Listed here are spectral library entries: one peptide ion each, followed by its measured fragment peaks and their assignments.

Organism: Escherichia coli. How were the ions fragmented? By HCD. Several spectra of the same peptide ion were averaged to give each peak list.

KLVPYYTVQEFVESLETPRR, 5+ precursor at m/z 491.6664
169.135 9 int VP-CO
173.130 34
175.120 28 y(1)+
181.135 10
183.151 15
185.166 14 int LV-CO
186.125 5
192.103 5
197.130 9 int VP
199.109 5 int TP
200.141 6 int VQ-CO
207.114 10
211.146 5 b(4)-NH3++
212.105 5
213.161 11 int LV
215.141 8
217.136 6
226.120 13
227.103 8
228.136 6 int VQ
229.120 6 int VE
229.157 13
233.130 9 int PY-CO
235.110 7
237.125 5
243.153 5
244.131 46
247.109 5
259.077 6
261.126 11 int PY
265.166 15 y(4)++
272.174 100
303.180 13
310.215 5 int LVP
323.247 13 b(3)-H2O+
329.687 10 y(5)++
331.164 7
339.205 6
341.258 26 b(3)+
350.137 6
381.252 6
386.230 11 y(6)++
387.137 11
411.248 7 y(3)-NH3+
420.300 7 b(4)-H2O+
428.275 5 y(3)+
429.746 59 y(7)++
438.312 24 b(4)+
450.249 14
472.247 6
476.227 20
476.896 7
485.263 22 y(8)-H2O++
485.569 6
494.268 73 y(8)++
497.607 16
512.297 7 y(4)-NH3+
519.258 14
529.323 6 y(4)+
543.803 17 y(9)++
547.303 7
564.314 17
572.308 5
573.307 6
575.297 17
597.317 8
601.375 34 b(5)+
602.368 9 b(5)+ isotope
608.331 5 y(10)-H2O++
612.665 8
617.337 28 y(10)++
618.668 14
632.345 8
637.298 12
641.343 9 y(5)-NH3+
670.353 5
672.854 10 y(11)-H2O++
681.859 38 y(11)++
683.349 8
693.841 9
694.340 10
696.299 12
712.423 14
715.411 6
725.379 8
737.395 8
745.904 35
747.371 19
764.440 7 b(6)+
769.425 13
769.936 39
795.437 11
796.430 10
834.401 17
868.496 9
964.553 6 b(8)+
982.539 16
1028.516 7
1095.624 11
1208.706 7
Probability: 99%

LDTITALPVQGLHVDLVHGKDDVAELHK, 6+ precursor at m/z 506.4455
110.072 100 imm(H)
120.081 23
129.103 50 y(1)-H2O+
130.087 11 y(1)-NH3+
136.076 10
143.118 9
145.097 5
147.113 13 y(1)+
156.077 9
157.134 8
166.062 4
169.098 3
169.134 46
173.092 9
175.119 11
183.113 8
185.129 4
185.165 8
186.124 6
187.144 30
197.129 21
199.181 3
201.087 5
201.124 10 a(2)+
217.082 5
217.134 23
219.150 7
228.135 5
229.118 10 b(2)+
232.141 4
240.135 4
245.129 17
251.152 9
262.087 5
266.162 9 y(2)-H2O+
268.166 5
284.173 16 y(2)+
290.081 6
298.177 4
299.172 7 y(5)++
300.155 5 int VAE
302.683 4
308.172 5 int GLH
312.156 12 b(3)-H2O+
316.682 6
325.187 4 int PVQ
329.146 8
330.168 8 b(3)+
368.659 8
369.203 7
382.208 7 int PVQG
395.194 4
397.256 8 y(3)+
401.206 5
403.165 5
413.202 7
419.205 4
420.205 4
423.727 6
438.748 3
439.695 10
440.240 9
466.228 8
467.299 4
484.233 11
502.249 5
508.281 4 y(4)-H2O+
526.292 7 y(4)+
539.309 9
577.315 6
579.318 7 y(5)-H2O+
587.353 9
597.332 18 y(5)+
611.427 7
615.336 5 b(6)+
624.823 11 y(11)++
632.344 5 int PVQGLH
633.297 4
638.375 7
642.358 5
644.338 3
686.422 17
696.401 6 y(6)+
698.368 9
699.356 4
704.385 14
724.508 10
727.480 4
753.922 8
767.420 8
788.413 5 y(14)++
799.508 16
827.956 6
837.943 4 y(15)++
838.454 19
845.455 5
846.447 4
926.461 7 y(8)+
967.549 5
1111.573 7 y(10)+
Probability: 99%